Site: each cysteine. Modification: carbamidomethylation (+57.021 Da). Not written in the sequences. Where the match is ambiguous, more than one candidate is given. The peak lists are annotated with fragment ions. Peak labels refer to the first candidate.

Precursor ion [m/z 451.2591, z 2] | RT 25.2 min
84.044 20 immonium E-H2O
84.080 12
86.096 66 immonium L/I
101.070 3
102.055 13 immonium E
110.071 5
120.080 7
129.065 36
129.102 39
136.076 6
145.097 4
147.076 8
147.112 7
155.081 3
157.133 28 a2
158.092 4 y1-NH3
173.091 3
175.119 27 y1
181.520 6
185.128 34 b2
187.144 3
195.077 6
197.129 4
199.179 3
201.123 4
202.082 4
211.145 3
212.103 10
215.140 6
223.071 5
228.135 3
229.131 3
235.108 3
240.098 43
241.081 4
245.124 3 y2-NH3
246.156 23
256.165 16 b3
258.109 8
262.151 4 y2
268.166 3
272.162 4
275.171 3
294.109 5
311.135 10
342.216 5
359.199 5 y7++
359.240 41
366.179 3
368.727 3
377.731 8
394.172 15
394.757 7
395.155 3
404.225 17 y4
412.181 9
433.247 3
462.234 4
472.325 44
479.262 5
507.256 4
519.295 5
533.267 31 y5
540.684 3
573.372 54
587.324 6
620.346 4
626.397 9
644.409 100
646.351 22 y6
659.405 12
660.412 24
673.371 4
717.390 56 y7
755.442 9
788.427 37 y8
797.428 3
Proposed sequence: LAALEAASR
Confidence in the match: moderate, 70%
Other contenders: IAALEAASR (very weak, 25%)
The I/L forms fit the peaks equally well.
Likely also present: EQATLLAR, charge 2, m/z 451.26; its peaks: 246.16: y2 | 258.11: b2 | 359.24: y3 | 472.33: y4 | 573.37: y5 | 644.41: y6

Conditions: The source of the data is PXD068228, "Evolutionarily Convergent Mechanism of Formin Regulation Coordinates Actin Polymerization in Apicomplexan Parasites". Organism: Toxoplasma gondii ME49. The sample: strain: ME49; extract: in-gel tryptic digest. The proteins were cleaved with trypsin. Spectrometer: Orbitrap Eclipse.